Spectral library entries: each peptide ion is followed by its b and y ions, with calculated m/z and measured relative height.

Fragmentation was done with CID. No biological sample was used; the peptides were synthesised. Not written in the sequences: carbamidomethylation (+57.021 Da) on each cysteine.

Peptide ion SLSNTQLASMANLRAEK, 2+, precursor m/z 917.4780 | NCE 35
276.155 7 y2
288.155 7 b3
347.193 41 y3
402.198 14 b4
503.246 169 b5
503.294 169 y4
510.269 23 y9²⁺
602.329 56 y11²⁺
616.378 118 y5
631.305 32 b6
666.359 60 y12²⁺
716.882 127 y13²⁺
730.421 282 y6
744.385 108 b14²⁺
744.389 108 b7
773.904 172 y14²⁺
801.458 435 y7
815.426 62 b8
817.420 710 y15²⁺
844.425 91 b16²⁺
902.458 61 b9
932.498 284 y8
1019.530 855 y9
1033.498 32 b10
1090.567 999 y10
1104.535 31 b11
1203.651 575 y11
1218.578 21 b12
1331.662 316 b13
1331.710 316 y12
1432.758 75 y13
1487.763 160 b14
1546.801 30 y14
1558.801 62 b15
1633.833 22 y15
1687.843 118 b16

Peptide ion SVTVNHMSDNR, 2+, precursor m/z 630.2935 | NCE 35
187.108 7 b2
288.155 52 b3
289.162 401 y2
311.634 8 y5²⁺
319.666 1 b6²⁺
380.164 11 y6²⁺
385.187 13 b7²⁺
387.224 21 b4
404.189 35 y3
428.703 27 b8²⁺
437.185 76 y7²⁺
486.719 107 y8²⁺
491.221 126 y4
501.267 27 b5
537.243 524 y9²⁺
543.238 21 b10²⁺
586.777 66 y10²⁺
622.261 999 y5
638.326 40 b6
759.320 193 y6
769.366 105 b7
856.398 49 b8
873.363 342 y7
971.425 546 b9
972.432 234 y8
1073.479 78 y9
1085.468 23 b10
1172.548 1 y10

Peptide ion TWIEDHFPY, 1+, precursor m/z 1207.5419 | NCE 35
401.218 4 b3
426.202 6 y3
530.261 5 b4
563.261 24 y4
645.288 11 b5
678.288 12 y5
782.347 190 b6
807.331 16 y6
920.415 15 y7
929.415 999 b7
1026.468 69 b8
1106.494 3 y8

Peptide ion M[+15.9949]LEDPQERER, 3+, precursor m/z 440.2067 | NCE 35
175.119 12 y1
230.635 14 y3²⁺
261.127 54 b2
295.156 3 y4²⁺
304.162 7 y2
390.169 29 b3
407.712 999 y6²⁺
460.263 5 y3
465.225 151 y7²⁺
505.196 180 b4
508.229 33 b8²⁺
529.747 624 y8²⁺
572.751 14 b9²⁺
586.289 152 y9²⁺
589.305 2 y4
602.249 16 b5
717.364 1 y5
814.417 1 y6
859.350 1 b7
929.444 1 y7
1015.451 1 b8
1058.486 1 y8

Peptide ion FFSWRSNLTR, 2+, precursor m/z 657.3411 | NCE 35
276.167 131 y2
295.144 276 b2
362.682 5 b5²⁺
373.717 49 y6²⁺
382.176 164 b3
389.251 94 y3
406.198 16 b6²⁺
463.219 24 b7²⁺
466.757 223 y7²⁺
503.294 163 y4
510.273 216 y8²⁺
519.761 17 b8²⁺
568.255 56 b4
570.285 68 b9²⁺
583.807 220 y9²⁺
590.326 999 y5
724.357 315 b5
746.427 47 y6
811.389 71 b6
925.432 210 b7
932.506 20 y7
1019.538 43 y8
1038.516 354 b8
1139.563 704 b9
1166.607 67 y9